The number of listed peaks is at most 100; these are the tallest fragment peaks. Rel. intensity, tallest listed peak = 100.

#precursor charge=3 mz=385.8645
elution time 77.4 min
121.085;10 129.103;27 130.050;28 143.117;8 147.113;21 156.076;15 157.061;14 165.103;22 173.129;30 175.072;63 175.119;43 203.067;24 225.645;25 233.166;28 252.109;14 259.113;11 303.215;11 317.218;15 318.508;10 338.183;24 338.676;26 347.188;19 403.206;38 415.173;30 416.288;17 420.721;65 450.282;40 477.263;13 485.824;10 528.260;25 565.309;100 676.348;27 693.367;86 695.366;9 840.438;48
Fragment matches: 175.119 is y1 +R; 303.215 is y2 +K; 450.282 is y3 +F; 225.645 is y3(2+); 565.309 is y4 +D; 693.367 is y5 +Q; 347.188 is y5(2+); 840.438 is y6 +F; 420.721 is y6(2+); 477.263 is y7(2+) +L; 203.067 is b2 +DS; 676.348 is y5-NH3; 338.183 is y5-H2O(2+); 338.676 is y5-NH3(2+); 175.072 is a2
Peptide call: DSLFQDFKR
Chance of being right: 99%
Not ruled out: -
PTMs: none; Elemental formula: C52H78N14O16; Theoretical neutral mass: 1154.5720 Da; Precursor mass error: -0.3 ppm; Share of listed intensity explained: 62%; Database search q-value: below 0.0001; Taxon: Mus musculus; Neutral mass: 1154.572 Da

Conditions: Sample species: Mus musculus. Digestion: trypsin. Which instrument and fragmentation? Orbitrap Exploris 480 and HCD.